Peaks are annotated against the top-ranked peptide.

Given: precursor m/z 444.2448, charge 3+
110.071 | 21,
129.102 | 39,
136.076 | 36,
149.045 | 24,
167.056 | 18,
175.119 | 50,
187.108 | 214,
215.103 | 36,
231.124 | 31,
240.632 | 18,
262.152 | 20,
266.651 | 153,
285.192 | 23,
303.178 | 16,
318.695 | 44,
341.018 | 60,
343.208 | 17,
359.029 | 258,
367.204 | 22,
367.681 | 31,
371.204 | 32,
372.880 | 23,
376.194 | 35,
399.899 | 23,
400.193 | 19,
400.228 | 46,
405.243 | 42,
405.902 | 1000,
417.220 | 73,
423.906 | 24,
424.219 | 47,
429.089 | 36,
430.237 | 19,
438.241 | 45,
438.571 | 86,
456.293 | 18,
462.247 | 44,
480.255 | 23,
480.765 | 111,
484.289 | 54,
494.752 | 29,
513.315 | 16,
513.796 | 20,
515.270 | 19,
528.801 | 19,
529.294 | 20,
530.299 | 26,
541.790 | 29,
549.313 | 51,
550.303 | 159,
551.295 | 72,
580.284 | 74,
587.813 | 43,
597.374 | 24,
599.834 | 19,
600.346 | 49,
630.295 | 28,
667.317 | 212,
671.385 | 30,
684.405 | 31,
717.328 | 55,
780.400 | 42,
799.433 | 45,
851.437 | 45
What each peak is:
| m/z | ion |
|---|---|
| 175.119 | y1 |
| 262.152 | y2 |
| 376.194 | y3 |
| 266.651 | y4++ |
| 367.681 | y6++ |
| 424.219 | y7++ |
| 480.765 | y8++ |
| 372.880 | y9+++ |
| 405.902 | y10+++ |
| 215.103 | b2 |
| 371.204 | b3 |
| 484.289 | b4 |
| 597.374 | b5 |
| 684.405 | b6 |
| 799.433 | b7 |
| 515.270 | y4-NH3 |
| 630.295 | y5-NH3 |
| 717.328 | y6-NH3 |
| 550.303 | y9-NH3++ |
| 599.834 | y10-NH3++ |
| 187.108 | a2 |
| 343.208 | a3 |
| 456.293 | a4 |
| 438.241 | precursor-H2O+++ |
| 438.571 | precursor-NH3+++ |
First choice: DVRIISDRNSR
Probability correct: 99%
Mods: none; Error: +0.9 ppm; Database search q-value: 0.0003; From protein: Probable RNA-binding protein 23 (RBM23, Q86U06); Organism: Homo sapiens; Neutral mass: 1329.713 Da; Residues the ladder does not order: none

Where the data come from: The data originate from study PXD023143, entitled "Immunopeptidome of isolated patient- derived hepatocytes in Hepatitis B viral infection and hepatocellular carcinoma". Sample origin: Homo sapiens. Sample conditions: extract: HLA-I bound peptides (immunoprecipitation). The experiment did not involve protease digestion of the sample. Mass spectrometer Orbitrap Fusion Lumos, fragmentation HCD.